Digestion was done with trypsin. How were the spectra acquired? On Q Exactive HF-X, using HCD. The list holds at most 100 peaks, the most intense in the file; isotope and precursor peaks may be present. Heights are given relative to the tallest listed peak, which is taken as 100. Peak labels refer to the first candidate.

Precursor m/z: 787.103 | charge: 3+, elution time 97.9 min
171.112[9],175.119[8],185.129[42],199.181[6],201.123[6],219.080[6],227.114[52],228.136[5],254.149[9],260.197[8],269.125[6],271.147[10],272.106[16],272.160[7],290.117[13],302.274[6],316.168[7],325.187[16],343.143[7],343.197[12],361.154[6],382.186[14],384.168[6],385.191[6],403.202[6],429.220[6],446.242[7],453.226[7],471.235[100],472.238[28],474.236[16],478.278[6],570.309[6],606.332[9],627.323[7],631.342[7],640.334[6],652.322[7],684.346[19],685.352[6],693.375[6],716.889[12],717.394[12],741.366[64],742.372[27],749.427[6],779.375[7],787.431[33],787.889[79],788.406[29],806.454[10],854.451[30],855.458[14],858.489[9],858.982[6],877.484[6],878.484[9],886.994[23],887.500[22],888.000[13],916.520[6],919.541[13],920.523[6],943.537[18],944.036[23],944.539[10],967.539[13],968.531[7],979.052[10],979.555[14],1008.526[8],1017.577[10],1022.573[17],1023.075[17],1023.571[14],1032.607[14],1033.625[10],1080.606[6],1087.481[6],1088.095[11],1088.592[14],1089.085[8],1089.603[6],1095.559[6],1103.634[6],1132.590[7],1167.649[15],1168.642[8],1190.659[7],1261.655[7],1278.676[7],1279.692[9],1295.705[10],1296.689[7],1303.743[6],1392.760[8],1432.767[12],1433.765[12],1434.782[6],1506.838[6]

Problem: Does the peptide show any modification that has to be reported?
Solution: No, none to report.

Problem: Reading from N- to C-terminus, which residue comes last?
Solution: Alanine, A.

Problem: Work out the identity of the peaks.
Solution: 227.114 [y_2], 471.235 [y_4], 570.309 [y_5], 627.323 [y_6], 684.346 [y_7], 741.366 [y_8], 854.451 [y_9], 967.539 [y_10], 1080.606 [y_11], 1167.649 [y_12], 1295.705 [y_13], 1432.767 [y_14], 716.889 [y_14++], 858.489 [y_17++], 886.994 [y_18++], 943.537 [y_19++], 979.052 [y_20++], 1022.573 [y_21++], 1088.095 [y_22++], 185.129 [b_2], 316.168 [b_3], 403.202 [b_4], 474.236 [b_5], 1279.692 [b_13], 640.334 [b_13++], 1392.760 [b_14], 453.226 [y_4-H2O], 1278.676 [y_13-NH3], 878.484 [y_18-NH3++], 385.191 [b_4-H2O], 1261.655 [b_13-H2O], 631.342 [b_13-H2O++], 446.242 [a_5], 171.112 [internal IG], 201.123 [internal SL], 219.080 [internal MS], 228.136 [internal IGG], 254.149 [internal GVP], 272.106 [internal AMS-H2O], 272.160 [internal SAI], 290.117 [internal AMS], 361.154 [internal AMSA], 382.186 [internal PFH], 472.238 [y_4 isotope], 685.352 [y_7 isotope], 717.394 [y_14++ isotope], 742.372 [y_8 isotope], 855.458 [y_9 isotope], 887.500 [y_18++ isotope], 888.000 [y_18++ 2nd isotope], 944.036 [y_19++ isotope], 944.539 [y_19++ 2nd isotope], 979.555 [y_20++ isotope], 1023.075 [y_21++ isotope], 1023.571 [y_21++ 2nd isotope], 1088.592 [y_22++ isotope], 1089.085 [y_22++ 2nd isotope], 1168.642 [y_12 isotope], 1433.765 [y_14 isotope]

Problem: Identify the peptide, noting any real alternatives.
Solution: LAMSAIGGLIHQSLLLGGGVPFHA - 99%

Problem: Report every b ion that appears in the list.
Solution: b2, b3, b4, b5, b13 and b14.

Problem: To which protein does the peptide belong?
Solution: Light harvesting complex protein (LHCP4, D8LCR7), residues 211 to 234.

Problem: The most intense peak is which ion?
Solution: The signal at m/z 471.235 is annotated y_4: the last 4 residues (PFHA), charge 1+.